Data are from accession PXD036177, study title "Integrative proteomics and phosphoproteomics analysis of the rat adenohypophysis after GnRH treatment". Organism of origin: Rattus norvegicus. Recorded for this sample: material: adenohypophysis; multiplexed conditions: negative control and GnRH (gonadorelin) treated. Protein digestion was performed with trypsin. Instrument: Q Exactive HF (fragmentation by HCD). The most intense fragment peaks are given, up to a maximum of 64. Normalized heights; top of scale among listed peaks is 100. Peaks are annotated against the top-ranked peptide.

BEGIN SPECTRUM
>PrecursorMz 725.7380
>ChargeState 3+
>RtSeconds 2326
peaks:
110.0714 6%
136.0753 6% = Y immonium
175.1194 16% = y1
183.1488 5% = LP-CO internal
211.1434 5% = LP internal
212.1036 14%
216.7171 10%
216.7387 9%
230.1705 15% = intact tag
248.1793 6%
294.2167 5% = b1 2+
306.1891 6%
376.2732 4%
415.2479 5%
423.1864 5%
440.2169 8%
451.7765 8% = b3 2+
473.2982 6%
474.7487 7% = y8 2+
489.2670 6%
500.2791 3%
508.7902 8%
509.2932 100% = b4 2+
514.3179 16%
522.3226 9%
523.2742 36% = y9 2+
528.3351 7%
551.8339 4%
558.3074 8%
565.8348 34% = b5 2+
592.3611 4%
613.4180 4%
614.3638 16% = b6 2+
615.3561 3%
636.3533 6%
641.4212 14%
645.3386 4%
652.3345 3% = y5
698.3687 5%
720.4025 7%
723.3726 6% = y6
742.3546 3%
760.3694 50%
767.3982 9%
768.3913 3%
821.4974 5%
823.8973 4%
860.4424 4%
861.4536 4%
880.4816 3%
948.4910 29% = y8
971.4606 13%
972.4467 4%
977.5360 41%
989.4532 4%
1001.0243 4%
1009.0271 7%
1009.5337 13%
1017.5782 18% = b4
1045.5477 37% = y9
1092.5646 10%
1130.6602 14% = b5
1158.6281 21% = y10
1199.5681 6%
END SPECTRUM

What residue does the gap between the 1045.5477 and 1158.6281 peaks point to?
Taking the difference yields 113.0804, in agreement with leucine or isoleucine (L/I), residue mass 113.0841.

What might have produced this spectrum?
(tmt)-K(tmt)WEDLPPQAQSYVR [99%]

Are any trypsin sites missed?
1, namely after K1.